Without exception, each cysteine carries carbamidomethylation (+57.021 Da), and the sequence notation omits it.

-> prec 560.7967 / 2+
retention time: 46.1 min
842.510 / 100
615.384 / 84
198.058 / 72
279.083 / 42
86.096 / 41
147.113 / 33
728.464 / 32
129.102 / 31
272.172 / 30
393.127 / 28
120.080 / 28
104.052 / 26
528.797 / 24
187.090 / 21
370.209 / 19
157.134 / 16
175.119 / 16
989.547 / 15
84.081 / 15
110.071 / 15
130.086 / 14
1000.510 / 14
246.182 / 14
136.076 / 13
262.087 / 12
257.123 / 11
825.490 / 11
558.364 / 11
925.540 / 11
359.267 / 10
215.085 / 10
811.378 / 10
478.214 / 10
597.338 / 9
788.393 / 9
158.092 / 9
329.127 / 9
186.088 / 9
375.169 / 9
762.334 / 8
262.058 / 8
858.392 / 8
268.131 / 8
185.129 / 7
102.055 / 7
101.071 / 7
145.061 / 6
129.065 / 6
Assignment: MM(ox)NLGAQLVK
How sure: 0.95
Modified residues: oxidation on M2; Chemical formula: C47H85N13O14S2; Mass error: +0.7 ppm; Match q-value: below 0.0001; Source protein: Heat shock protein HSP60 (HSP60, A0A125YNH2); Residues: 88-97; Organism: Toxoplasma gondii; Observed mass: 1119.579 Da; Residues the ladder does not order: A6-Q7
Peaks accounted for:
- 84.081: immonium K-NH3
- 86.096: immonium L/I
- 101.071: immonium Q
- 104.052: immonium M
- 129.065: internal GA
- 129.102: y1-H2O
- 130.086: y1-NH3
- 147.113: y1
- 215.085: b2-CH4SO
- 246.182: y2
- 257.123: internal GAQ
- 262.087: internal M(ox)N
- 279.083: b2
- 329.127: b3-CH4SO
- 359.267: y3
- 370.209: internal LGAQ
- 375.169: internal M(ox)NL
- 393.127: b3
- 528.797: precursor-CH4SO^2
- 558.364: y5
- 615.384: y6
- 728.464: y7
- 762.334: b7
- 825.490: y8-NH3
- 842.510: y8
- 858.392: b8-NH3
- 989.547: y9

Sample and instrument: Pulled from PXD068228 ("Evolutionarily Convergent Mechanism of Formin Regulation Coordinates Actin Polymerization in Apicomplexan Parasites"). The material is from Toxoplasma gondii ME49. The sample: strain: ME49; extract: in-gel tryptic digest. The protein sample was treated with trypsin for digestion. Acquired on Orbitrap Eclipse.